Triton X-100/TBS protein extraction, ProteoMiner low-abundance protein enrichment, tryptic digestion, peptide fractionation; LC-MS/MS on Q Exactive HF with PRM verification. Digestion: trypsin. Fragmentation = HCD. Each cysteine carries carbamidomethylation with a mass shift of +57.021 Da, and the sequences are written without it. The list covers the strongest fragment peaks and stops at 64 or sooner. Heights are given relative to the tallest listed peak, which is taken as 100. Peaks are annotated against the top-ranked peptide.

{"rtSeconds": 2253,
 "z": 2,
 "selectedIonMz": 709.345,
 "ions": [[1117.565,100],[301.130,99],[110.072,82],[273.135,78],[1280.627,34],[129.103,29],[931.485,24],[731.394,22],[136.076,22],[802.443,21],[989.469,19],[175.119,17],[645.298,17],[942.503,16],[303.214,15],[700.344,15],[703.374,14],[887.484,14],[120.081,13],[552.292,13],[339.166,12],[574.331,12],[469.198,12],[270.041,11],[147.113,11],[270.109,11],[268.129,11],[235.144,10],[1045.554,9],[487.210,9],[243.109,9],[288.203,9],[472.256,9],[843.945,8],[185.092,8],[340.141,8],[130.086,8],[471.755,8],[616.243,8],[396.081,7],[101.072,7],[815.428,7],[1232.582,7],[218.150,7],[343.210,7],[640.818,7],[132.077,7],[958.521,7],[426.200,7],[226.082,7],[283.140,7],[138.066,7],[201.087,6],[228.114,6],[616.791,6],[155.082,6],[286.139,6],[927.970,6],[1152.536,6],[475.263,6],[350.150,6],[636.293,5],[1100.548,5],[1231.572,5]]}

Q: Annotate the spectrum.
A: 147.113 = y1+ | 303.214 = y2+ | 475.263 = y4+ | 574.331 = y5+ | 703.374 = y6+ | 802.443 = y7+ | 931.485 = y8+ | 1117.565 = y9+ | 1280.627 = y10+ | 640.818 = y10++ | 301.130 = b2+ | 487.210 = b3+ | 636.293 = b10++ | 129.103 = y1-H2O+ | 130.086 = y1-NH3+ | 1100.548 = y9-NH3+ | 469.198 = b3-H2O+ | 273.135 = a2+ | 700.344 = prec-H2O++ | 268.129 = int EVG-H2O | 286.139 = int EVG | 350.150 = int YW | 110.072 = immonium H | 136.076 = immonium Y

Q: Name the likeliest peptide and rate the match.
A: HYWEVEVGDRK
Est. probability: 99%
Competing matches: none